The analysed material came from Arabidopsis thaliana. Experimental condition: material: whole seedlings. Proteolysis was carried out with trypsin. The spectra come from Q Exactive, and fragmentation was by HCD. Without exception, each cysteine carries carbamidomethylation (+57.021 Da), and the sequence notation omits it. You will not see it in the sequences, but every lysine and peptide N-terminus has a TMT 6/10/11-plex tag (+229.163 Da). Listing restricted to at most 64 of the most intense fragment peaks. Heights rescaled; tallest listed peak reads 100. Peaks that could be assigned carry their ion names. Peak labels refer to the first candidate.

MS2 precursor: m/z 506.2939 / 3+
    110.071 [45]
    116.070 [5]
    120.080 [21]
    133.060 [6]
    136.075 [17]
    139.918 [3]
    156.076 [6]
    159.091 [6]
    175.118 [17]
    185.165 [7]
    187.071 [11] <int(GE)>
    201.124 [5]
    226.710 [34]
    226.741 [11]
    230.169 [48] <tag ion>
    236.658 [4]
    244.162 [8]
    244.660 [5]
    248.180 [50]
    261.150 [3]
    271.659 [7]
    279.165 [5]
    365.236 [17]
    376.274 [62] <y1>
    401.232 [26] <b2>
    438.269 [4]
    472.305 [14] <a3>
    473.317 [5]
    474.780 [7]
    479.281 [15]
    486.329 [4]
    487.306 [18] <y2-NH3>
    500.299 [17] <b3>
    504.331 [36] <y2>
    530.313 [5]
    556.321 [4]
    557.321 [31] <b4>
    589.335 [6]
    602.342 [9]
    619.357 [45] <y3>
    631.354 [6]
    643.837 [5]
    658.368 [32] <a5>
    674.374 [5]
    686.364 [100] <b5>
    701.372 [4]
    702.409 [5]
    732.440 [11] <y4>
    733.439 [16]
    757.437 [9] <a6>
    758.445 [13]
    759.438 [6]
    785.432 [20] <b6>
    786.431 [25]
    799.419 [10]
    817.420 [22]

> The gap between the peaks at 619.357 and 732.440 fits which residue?
The residue mass of leucine or isoleucine (L/I) is 113.084, which matches the gap of 113.083.

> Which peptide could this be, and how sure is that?
GNVGEVLDQK
Certainty: firm